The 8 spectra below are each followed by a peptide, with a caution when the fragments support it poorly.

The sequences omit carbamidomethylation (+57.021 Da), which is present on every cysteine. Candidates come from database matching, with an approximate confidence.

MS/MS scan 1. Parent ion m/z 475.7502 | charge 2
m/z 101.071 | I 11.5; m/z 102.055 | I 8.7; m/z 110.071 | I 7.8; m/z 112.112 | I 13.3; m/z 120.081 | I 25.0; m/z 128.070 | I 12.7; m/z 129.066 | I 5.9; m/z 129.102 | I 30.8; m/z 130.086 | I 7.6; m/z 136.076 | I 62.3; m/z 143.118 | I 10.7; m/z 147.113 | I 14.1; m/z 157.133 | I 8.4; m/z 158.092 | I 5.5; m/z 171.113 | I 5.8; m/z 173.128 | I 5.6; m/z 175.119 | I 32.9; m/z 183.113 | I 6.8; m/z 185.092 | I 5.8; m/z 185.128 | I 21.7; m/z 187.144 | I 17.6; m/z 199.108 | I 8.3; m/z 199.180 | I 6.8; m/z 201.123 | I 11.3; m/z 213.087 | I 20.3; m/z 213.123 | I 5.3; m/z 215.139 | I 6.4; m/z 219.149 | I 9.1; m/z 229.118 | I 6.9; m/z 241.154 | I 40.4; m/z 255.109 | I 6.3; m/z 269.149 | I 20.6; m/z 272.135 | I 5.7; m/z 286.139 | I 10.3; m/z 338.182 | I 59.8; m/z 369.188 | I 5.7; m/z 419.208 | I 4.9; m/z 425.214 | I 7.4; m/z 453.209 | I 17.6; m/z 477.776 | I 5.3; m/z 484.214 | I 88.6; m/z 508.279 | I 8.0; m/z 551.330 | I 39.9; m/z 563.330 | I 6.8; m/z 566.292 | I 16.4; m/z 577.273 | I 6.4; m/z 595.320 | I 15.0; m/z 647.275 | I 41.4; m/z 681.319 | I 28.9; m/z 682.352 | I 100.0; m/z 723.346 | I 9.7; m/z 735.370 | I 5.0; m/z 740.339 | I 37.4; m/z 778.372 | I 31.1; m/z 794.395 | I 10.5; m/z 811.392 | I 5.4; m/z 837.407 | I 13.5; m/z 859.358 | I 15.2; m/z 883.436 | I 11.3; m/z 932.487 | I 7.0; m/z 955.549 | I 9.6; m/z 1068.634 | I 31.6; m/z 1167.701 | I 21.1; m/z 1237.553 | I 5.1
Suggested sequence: (+26)-LESGLYSR, probability 0.65
Peak labels:
- imm. E, 102.06
- a1+, 112.11
- imm. Y, 136.08
- y1-NH3+, 158.09
- y1+, 175.12
- a2+, 241.15
- b2+, 269.15
- y3+, 425.21
- b5-H2O+, 508.28
- y5+, 595.32
- y6+, 682.35
- y7+, 811.39

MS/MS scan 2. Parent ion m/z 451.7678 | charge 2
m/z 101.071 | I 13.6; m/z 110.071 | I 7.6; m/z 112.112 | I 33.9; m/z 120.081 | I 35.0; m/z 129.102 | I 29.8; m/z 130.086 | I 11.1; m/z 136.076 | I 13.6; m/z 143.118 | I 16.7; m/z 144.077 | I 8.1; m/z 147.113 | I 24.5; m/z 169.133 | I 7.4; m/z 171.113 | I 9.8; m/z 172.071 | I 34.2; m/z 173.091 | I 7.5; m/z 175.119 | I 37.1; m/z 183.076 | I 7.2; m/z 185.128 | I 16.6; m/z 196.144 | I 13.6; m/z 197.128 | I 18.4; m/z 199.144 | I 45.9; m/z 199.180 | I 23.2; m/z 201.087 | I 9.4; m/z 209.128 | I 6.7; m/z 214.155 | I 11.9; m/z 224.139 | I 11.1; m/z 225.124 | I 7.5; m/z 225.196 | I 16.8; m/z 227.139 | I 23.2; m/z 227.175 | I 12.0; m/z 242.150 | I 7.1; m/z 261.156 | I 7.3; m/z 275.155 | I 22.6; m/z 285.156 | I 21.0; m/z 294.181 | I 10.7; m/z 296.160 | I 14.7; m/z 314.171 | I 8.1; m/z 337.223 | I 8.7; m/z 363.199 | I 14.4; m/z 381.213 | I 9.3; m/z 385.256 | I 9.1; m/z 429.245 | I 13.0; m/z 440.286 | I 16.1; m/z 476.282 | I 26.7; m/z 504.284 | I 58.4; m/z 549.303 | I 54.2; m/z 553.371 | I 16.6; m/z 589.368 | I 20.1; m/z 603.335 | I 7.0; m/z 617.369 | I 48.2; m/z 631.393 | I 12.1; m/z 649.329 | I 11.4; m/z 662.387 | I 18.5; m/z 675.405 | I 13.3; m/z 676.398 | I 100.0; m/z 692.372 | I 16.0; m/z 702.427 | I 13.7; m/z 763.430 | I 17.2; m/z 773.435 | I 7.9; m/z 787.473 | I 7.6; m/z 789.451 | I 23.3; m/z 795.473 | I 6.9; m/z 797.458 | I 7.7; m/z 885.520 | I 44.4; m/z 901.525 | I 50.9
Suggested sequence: (+26)-ISSLLTSR, probability 0.85
Monoisotopic mass: 901.5233 Da | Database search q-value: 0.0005
Peak labels:
- a1+, 112.11
- y1+, 175.12
- a2+, 199.14
- b2-H2O+, 209.13
- b2+, 227.14
- b3-H2O+, 296.16
- b3+, 314.17
- y3+, 363.20
- y4+, 476.28
- y5+, 589.37
- y6+, 676.40
- y7+, 763.43

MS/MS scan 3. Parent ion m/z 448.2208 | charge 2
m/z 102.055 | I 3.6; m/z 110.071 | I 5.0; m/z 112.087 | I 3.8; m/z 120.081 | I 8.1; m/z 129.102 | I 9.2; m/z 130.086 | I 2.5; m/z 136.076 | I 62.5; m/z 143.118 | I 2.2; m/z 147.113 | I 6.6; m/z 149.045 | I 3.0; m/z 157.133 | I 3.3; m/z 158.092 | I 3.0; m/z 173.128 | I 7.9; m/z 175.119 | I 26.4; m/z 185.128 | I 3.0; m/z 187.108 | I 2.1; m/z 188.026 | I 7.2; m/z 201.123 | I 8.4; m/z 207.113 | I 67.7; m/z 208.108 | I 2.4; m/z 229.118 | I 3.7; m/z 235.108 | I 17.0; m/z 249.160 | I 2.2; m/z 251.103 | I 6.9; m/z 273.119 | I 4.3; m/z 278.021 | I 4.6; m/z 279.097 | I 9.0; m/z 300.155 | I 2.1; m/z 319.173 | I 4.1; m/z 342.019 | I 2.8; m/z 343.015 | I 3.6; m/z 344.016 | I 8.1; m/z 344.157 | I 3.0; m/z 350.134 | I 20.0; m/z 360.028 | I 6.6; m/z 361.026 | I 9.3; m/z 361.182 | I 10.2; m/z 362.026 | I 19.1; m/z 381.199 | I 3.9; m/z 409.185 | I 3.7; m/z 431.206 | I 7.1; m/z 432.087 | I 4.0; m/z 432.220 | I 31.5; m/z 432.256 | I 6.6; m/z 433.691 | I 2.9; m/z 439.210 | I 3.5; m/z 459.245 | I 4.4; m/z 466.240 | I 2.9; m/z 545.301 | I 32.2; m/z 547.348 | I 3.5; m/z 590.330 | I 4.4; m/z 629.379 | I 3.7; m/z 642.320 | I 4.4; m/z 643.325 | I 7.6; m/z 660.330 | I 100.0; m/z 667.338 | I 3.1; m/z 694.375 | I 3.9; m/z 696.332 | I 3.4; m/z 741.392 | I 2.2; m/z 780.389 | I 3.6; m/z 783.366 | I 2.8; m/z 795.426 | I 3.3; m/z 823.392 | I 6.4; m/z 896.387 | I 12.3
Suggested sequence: AYDLAADR picked at isotope +1, probability 0.99
Monoisotopic mass: 893.4243 Da | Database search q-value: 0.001
Peak labels:
- imm. R-NH3, 112.09
- imm. Y, 136.08
- int. LA-CO, 157.13
- y1-NH3+, 158.09
- y1+, 175.12
- int. LA, 185.13
- int. DL-CO, 201.12
- a2+, 207.11
- int. DL, 229.12
- b2+, 235.11
- int. YD-CO, 251.10
- y2-NH3+, 273.12
- int. YD, 279.10
- int. DLA, 300.16
- y3-NH3+, 344.16
- b3+, 350.13
- y3+, 361.18
- y4+, 432.22
- p-NH3++, 439.21
- y5+, 545.30
- y6-H2O+, 642.32
- y6-H2O+ 13C, 643.33
- y6+, 660.33
- y7+, 823.39

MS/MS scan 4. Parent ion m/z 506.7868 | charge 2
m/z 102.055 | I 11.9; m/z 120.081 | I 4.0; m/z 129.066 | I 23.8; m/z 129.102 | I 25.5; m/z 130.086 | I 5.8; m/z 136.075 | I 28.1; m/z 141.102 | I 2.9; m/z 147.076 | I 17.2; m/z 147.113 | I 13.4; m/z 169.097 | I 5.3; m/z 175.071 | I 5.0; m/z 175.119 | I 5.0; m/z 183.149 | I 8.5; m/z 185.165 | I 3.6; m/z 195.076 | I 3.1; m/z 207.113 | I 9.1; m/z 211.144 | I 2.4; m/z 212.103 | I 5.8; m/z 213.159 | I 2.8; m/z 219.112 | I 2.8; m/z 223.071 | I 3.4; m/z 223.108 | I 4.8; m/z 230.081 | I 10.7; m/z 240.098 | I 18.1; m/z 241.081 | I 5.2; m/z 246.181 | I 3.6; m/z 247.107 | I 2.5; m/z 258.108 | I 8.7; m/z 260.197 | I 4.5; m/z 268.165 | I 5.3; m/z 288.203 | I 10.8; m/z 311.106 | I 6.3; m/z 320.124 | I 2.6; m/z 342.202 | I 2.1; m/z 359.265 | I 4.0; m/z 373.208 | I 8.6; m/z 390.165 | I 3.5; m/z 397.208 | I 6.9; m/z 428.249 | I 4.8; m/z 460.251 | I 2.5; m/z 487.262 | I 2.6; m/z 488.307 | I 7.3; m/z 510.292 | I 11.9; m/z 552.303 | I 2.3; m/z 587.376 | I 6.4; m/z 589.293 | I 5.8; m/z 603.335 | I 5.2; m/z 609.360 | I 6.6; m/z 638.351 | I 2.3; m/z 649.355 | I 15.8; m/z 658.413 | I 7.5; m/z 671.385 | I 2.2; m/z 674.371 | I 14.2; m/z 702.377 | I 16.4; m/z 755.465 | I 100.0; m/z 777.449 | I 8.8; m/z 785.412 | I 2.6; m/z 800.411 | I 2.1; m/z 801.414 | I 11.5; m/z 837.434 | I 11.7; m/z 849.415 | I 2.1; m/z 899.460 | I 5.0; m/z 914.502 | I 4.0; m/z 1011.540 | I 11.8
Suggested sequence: SFKPYELK picked at isotope +1, probability 0.75; or PIYYARTK picked at isotope +1, probability 0.05
More than one sequence is compatible with the scan.
Peak labels for the first candidate:
- imm. E, 102.06
- imm. F, 120.08
- y1-H2O+, 129.10
- y1-NH3+, 130.09
- imm. Y, 136.08
- y1+, 147.11
- a2+, 207.11
- y2+, 260.20
- b4+, 460.25
- y4+, 552.30
- y5+, 649.36
- y6+, 777.45

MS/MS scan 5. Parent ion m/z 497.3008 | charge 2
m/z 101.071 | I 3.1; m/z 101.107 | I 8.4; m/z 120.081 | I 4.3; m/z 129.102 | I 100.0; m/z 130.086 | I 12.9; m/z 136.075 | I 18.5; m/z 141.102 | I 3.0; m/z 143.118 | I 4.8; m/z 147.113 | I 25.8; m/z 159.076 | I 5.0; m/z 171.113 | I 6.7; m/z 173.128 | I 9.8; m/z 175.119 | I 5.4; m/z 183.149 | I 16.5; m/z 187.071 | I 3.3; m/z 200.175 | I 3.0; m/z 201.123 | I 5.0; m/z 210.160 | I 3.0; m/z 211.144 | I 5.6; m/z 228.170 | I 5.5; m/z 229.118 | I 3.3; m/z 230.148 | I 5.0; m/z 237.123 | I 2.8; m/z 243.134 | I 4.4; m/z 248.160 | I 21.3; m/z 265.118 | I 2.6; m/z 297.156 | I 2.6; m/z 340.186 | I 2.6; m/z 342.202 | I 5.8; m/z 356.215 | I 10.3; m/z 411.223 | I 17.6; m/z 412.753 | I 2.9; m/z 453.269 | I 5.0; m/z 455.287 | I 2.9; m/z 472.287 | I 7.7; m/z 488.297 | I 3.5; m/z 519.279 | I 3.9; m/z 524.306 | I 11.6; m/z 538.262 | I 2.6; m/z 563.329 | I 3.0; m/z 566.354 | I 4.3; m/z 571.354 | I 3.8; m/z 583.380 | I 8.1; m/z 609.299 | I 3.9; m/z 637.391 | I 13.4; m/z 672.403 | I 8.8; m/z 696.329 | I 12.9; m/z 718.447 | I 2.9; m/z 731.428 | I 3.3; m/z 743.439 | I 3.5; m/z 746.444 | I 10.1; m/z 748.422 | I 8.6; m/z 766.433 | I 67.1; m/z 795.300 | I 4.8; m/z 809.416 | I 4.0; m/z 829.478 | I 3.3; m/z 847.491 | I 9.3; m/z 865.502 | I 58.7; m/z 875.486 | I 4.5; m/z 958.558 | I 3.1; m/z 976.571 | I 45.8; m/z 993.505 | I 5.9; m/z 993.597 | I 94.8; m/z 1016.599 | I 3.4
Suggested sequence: KVELLYTK, probability 0.99
Monoisotopic mass: 992.5906 Da | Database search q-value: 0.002 | Termini: one end was not made by the enzyme
Peak labels:
- a1+, 101.11
- y1-H2O+, 129.10
- y1-NH3+, 130.09
- imm. Y, 136.08
- y1+, 147.11
- a2+, 200.18
- int. VE-CO, 201.12
- b2-H2O+, 210.16
- b2-NH3+, 211.14
- b2+, 228.17
- int. VE, 229.12
- y2-H2O+, 230.15
- int. YT-CO, 237.12
- int. EL, 243.13
- y2+, 248.16
- int. YT, 265.12
- b3-NH3+, 340.19
- int. VEL, 342.20
- int. ELL, 356.22
- y3+, 411.22
- b4-NH3+, 453.27
- int. VELL, 455.29
- p-H2O++, 488.30
- int. ELLY, 519.28
- y4+, 524.31
- b5-NH3+, 566.35
- b5+, 583.38
- y5+, 637.39
- a6+, 718.45
- b6+, 746.44
- y6-H2O+, 748.42
- y6+, 766.43
- b7-H2O+, 829.48
- b7+, 847.49
- y7+, 865.50
- p+, 993.60

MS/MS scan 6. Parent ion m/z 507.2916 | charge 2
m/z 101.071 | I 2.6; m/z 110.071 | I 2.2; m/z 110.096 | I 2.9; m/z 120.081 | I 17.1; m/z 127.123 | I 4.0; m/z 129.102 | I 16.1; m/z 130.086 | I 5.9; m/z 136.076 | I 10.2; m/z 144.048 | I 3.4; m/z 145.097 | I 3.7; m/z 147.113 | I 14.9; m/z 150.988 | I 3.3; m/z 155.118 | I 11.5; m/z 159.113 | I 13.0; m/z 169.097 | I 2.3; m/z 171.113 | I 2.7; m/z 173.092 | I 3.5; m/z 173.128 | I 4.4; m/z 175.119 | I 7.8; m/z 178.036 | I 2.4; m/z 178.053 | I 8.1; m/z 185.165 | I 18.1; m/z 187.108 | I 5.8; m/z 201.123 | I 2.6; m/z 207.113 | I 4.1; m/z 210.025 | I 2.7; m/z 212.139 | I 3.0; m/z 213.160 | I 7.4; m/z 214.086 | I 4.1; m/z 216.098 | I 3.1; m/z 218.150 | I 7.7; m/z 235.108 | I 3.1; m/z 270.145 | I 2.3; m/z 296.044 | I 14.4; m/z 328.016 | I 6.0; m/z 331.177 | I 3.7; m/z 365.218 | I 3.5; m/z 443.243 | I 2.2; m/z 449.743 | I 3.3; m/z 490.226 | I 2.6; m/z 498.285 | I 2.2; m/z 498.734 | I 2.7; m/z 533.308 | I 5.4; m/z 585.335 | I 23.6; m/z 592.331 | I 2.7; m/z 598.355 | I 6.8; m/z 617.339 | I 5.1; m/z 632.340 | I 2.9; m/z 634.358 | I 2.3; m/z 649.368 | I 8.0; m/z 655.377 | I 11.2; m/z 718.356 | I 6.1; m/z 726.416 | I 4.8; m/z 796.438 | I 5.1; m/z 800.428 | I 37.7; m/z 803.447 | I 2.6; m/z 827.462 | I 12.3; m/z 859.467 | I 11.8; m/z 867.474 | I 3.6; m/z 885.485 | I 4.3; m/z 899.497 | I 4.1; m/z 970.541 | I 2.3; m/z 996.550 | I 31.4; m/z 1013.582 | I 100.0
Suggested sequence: (+26)-KGPATPAFAK, probability 0.70
Peak labels:
- imm. F, 120.08
- a1+, 127.12
- y1-H2O+, 129.10
- y1-NH3+, 130.09
- y1+, 147.11
- b1+, 155.12
- y2-NH3+, 201.12
- b2+, 212.14
- y2+, 218.15
- int. PAT, 270.15
- y3+, 365.22
- p-H2O++, 498.29
- y5+, 533.31
- b7-NH3+, 632.34
- y6+, 634.36
- b7+, 649.37
- b8+, 796.44
- y9+, 859.47
- b9+, 867.47
- p+, 1013.58

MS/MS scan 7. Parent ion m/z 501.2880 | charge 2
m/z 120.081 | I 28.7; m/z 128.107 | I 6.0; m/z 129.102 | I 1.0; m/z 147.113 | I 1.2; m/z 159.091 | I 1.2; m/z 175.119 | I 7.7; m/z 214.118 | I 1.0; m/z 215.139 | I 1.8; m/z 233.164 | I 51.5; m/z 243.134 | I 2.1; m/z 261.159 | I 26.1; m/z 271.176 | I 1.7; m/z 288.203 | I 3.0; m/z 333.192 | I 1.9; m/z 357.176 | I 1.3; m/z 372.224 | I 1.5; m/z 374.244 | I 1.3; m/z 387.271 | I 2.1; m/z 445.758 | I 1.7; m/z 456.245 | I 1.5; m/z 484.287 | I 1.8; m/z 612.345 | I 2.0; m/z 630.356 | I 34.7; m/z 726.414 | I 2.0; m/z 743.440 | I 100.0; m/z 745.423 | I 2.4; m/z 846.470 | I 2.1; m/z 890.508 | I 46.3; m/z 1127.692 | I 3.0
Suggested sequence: (ac)-LTADLIWK, probability 0.40
Peak labels:
- a1+, 128.11
- y1-H2O+, 129.10
- y1+, 147.11
- imm. W, 159.09
- y2+, 333.19
- y6+, 745.42
- y7+, 846.47

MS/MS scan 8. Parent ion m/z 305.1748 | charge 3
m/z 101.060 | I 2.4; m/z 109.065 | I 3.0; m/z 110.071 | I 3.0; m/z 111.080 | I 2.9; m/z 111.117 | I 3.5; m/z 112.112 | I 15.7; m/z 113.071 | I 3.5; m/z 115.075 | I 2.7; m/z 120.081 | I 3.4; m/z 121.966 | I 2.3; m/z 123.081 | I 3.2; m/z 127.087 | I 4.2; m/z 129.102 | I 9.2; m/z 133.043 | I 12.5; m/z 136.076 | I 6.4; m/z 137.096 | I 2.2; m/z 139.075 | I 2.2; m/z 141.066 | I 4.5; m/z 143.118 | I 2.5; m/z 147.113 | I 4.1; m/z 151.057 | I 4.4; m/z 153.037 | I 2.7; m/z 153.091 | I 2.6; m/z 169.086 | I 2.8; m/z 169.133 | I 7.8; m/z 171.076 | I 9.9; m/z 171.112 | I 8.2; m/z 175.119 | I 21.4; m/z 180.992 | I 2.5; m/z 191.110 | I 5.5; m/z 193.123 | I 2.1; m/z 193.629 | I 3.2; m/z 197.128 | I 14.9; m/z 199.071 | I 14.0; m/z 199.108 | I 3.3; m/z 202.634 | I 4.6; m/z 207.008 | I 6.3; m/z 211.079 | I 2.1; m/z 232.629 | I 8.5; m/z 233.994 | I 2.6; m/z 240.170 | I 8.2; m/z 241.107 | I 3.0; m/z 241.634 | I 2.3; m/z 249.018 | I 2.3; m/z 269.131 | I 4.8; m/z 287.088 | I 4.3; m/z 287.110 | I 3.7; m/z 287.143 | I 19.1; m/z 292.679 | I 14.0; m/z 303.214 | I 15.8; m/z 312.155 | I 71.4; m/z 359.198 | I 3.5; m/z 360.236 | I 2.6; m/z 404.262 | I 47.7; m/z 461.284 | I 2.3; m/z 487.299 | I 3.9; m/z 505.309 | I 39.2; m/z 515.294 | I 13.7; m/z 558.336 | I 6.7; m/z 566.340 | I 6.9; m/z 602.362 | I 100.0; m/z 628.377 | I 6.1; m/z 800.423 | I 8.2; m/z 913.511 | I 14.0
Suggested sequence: (+26)-LGDPTTKR, probability 0.85
Monoisotopic mass: 912.5029 Da | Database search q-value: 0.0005
Peak labels:
- a1+, 112.11
- a2+, 169.13
- int. PT-CO, 171.11
- y1+, 175.12
- y3-H2O++, 193.63
- b2+, 197.13
- int. PT, 199.11
- y3++, 202.63
- y5-H2O++, 292.68
- y2+, 303.21
- b3+, 312.16
- y6++, 359.20
- y3+, 404.26
- y4-H2O+, 487.30
- y4+, 505.31
- y5+, 602.36
- p+, 913.51

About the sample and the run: Origin (species): Nicotiana benthamiana. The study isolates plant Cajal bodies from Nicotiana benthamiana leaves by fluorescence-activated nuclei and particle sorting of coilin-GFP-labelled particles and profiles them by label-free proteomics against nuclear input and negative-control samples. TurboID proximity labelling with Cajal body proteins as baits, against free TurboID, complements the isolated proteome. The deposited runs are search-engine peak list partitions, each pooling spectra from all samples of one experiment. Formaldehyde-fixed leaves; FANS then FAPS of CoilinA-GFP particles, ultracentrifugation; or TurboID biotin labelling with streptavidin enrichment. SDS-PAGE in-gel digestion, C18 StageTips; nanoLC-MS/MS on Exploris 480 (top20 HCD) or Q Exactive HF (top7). Peptides were produced with trypsin as the protease. The software merged each recognised isotope cluster into one peak at charge 1.